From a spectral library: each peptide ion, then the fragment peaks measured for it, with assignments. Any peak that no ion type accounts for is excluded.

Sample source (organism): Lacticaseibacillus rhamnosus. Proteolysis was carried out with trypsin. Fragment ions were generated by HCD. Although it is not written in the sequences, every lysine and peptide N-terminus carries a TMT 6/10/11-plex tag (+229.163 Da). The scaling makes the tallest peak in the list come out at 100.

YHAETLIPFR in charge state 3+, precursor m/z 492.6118
110.072  24 [imm. H]
265.650  100 [b2++]
365.690  53 [b4++]
393.233  22 [b1]
407.209  36 [b5-H2O++]
416.212  35 [b5++]
419.240  77 [y3]
530.292  53 [b2]
532.325  40 [y4]
645.406  27 [y5]
746.456  42 [y6]
Conf.: 99%